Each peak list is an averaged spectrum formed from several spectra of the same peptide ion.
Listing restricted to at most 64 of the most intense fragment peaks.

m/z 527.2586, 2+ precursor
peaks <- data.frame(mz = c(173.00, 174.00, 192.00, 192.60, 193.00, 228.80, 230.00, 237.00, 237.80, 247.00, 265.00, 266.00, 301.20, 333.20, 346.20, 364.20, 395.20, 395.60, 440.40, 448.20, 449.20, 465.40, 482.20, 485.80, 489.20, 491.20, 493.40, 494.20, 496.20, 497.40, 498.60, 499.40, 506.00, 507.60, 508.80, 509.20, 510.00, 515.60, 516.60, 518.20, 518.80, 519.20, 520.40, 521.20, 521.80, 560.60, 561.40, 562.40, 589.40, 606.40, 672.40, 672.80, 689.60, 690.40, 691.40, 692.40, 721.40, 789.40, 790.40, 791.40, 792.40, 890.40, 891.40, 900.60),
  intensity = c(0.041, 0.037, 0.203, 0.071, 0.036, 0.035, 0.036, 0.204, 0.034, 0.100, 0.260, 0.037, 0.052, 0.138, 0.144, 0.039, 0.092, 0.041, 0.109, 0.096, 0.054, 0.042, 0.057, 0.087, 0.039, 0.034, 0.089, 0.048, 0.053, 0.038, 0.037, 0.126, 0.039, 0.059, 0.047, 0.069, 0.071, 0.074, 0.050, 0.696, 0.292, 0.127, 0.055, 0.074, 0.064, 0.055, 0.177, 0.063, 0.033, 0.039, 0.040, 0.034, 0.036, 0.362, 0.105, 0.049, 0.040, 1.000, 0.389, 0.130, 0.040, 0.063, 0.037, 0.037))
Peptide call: YTVEIDGEK
How sure: very high
Alternatives: none found
Modified residues: none | Molecular formula: C46H72N10O18 | Monoisotopic mass: 1052.5026 Da | Matched intensity: 57% | Bond coverage: 5 of 8
Fragment assignments: 333.20 (y3); 448.20 (y4); 561.40 (y5); 690.40 (y6); 789.40 (y7); 395.20 (y7^2+); 265.00 (b2); 364.20 (b3); 606.40 (b5); 721.40 (b6); 672.40 (y6-H2O); 247.00 (b2-H2O); 346.20 (b3-H2O); 237.00 (a2); 518.20 (prec-H2O^2+); 562.40 (y5 13C); 691.40 (y6 13C); 790.40 (y7 13C)

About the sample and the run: Species of origin: Danio rerio. Fragmentation: CID. Low-resolution MS/MS; allow 0.5 m/z on fragment masses.